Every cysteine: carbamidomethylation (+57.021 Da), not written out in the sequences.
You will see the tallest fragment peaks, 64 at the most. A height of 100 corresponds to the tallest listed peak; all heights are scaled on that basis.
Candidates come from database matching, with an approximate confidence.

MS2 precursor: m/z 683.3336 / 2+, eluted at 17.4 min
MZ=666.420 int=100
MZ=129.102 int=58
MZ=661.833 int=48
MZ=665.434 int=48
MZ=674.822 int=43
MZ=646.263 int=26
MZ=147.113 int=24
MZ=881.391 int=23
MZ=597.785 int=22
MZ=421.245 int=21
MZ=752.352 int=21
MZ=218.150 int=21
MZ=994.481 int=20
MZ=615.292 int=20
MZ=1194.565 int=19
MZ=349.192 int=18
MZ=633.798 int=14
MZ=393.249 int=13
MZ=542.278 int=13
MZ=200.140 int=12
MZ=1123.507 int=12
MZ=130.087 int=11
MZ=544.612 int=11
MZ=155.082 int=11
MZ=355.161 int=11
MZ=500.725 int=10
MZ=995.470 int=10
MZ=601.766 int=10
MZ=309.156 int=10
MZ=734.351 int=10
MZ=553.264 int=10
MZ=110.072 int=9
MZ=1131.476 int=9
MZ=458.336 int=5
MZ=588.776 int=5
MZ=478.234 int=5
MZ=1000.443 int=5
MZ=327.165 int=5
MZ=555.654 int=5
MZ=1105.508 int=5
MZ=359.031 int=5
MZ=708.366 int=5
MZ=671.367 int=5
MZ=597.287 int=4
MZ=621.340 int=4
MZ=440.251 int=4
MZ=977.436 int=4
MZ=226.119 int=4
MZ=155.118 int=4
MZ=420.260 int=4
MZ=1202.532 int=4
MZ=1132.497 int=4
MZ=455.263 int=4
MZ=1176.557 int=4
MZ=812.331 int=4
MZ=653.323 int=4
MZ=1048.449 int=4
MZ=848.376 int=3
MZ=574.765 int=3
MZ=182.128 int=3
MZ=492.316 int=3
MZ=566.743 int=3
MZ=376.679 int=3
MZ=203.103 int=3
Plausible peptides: {"[Carbamyl]-KAEIEHHEMAK": "99%"}
Mods: carbamylation on the N-terminus
Elemental formula: C57H92N18O19S
Error: +1.4 ppm
Bond coverage: 10 of 10
From protein: Protein polybromo-1 (PBRM1, Q86U86)
Residues: 284-294
Assigned peaks: y1 147.113; y2 218.150; y3 349.192; y4 478.234; y5 615.292; y6 752.352; y6(2+) 376.679; y7 881.391; y8 994.481; y9 1123.507; y10 1194.565; y10(2+) 597.785; b9(2+) 574.765; y1-H2O 129.102; y1-NH3 130.087; y2-H2O 200.140; y9-H2O 1105.508; y9-H2O(2+) 553.264; y10-H2O 1176.557; y10-H2O(2+) 588.776; b2-NH3 226.119; b3-NH3 355.161; b5-NH3 597.287; b6-NH3 734.351; b8-NH3 1000.443; b8-NH3(2+) 500.725; b9-NH3 1131.476; b10-NH3 1202.532; b10-NH3(2+) 601.766; parent-NH3(2+) 674.822; immonium H 110.072

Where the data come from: Species sampled: Homo sapiens. The sample: strain: U2OS; treatment: untreated; time: 0 h; extract: His10-SUMO-2 conjugate purification (denaturing). Proteins were cut into peptides with trypsin. Fragmentation was carried out by HCD.